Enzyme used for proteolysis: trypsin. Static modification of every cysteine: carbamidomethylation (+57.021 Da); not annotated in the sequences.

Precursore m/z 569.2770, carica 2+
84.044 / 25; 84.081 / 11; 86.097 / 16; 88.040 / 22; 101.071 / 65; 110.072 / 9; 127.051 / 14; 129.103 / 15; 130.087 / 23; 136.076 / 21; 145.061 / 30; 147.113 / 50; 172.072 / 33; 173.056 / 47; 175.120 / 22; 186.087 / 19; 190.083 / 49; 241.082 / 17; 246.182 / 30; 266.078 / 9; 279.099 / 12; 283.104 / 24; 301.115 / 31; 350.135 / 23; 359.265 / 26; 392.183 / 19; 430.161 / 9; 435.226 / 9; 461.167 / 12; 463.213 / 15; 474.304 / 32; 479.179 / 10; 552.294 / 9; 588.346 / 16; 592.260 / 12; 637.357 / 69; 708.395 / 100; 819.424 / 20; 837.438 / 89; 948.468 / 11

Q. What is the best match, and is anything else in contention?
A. DGQEAYDLVK - 0.99

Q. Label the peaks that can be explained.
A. y6 = 708.395, y7 = 837.438, y5 = 637.357, Q immonium = 101.071, y1 = 147.113, b2 = 173.056, b3 = 301.115, y2 = 246.182, a2 = 145.061, y3 = 359.265, E-H2O immonium = 84.044, b3-H2O = 283.104, internal-AYD = 350.135, y1-NH3 = 130.087, a1 = 88.040, Y immonium = 136.076, y7-H2O = 819.424, internal-GQ = 186.087, internal-YDL = 392.183, L/I immonium = 86.097, y1-H2O = 129.103, internal-YD = 279.099, K-NH3 immonium = 84.081, y8-NH3 = 948.468, internal-EAYD = 479.179, b4 = 430.161

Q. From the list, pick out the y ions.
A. y1, y2, y3, y5, y6 and y7.

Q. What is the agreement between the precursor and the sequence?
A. Calc. m/z 569.2748, error +3.9 ppm.